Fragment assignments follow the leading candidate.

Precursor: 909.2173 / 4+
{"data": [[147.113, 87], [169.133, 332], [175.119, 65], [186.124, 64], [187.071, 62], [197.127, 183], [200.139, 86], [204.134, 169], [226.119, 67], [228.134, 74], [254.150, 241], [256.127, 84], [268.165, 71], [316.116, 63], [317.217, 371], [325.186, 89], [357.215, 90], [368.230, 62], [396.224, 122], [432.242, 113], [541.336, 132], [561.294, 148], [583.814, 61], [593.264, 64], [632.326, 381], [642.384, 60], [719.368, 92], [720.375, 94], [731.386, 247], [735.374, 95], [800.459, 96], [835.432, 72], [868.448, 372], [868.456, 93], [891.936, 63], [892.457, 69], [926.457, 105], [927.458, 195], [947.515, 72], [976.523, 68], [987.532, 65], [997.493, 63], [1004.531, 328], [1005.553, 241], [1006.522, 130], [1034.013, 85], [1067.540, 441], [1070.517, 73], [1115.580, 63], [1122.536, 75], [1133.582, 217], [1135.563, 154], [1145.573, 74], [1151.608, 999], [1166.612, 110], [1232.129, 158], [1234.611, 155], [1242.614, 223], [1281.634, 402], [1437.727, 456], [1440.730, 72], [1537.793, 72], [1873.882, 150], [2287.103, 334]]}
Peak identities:
m/z 147.11: y1
m/z 204.13: y2
m/z 317.22: y3
m/z 432.24: y4
m/z 561.29: y5
m/z 632.33: y6
m/z 731.39: y7
m/z 868.46: y8
m/z 1067.54: y10
m/z 1166.61: y11
m/z 583.81: y11(2+)
m/z 1281.63: y12
m/z 1437.73: y14
m/z 719.37: y14(2+)
m/z 1873.88: y18
m/z 2287.10: y23
m/z 357.22: b3
m/z 541.34: b5
m/z 642.38: b6
m/z 800.46: b8
m/z 947.52: b9
m/z 1004.53: b10
m/z 1151.61: b11
m/z 1234.61: b25(2+)
m/z 186.12: y2-H2O
m/z 1135.56: y23-NH3(2+)
m/z 987.53: b10-NH3
m/z 1133.58: b11-H2O
m/z 169.13: int(PV-CO)
m/z 187.07: int(DA)
m/z 197.13: int(PV)
m/z 228.13: int(VGA)
m/z 254.15: int(PVG)
m/z 316.12: int(AED)
m/z 325.19: int(PVGA)
m/z 396.22: int(PVGAA)
Suggested sequence: KLDALTTGFGFPVGAATLADEVGVDVAQHVAEDLGK + a sodium ion in place of a proton (+21.982 Da) (site open)
Est. probability: 90%
Source protein: Trifunctional enzyme subunit alpha, mitochondrial (Hadha, G3GXQ3)

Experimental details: Organism(s): Cricetulus griseus. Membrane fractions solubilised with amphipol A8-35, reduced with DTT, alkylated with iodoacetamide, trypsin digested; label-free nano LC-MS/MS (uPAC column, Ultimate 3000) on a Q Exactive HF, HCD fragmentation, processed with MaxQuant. Experimental condition: strain: CHO cells; material: cells; extract: membrane fraction. The enzyme used for digestion was trypsin. Instrument of acquisition: Q Exactive HF. Where isotope peaks gave a fragment's charge, it was converted to its singly charged m/z.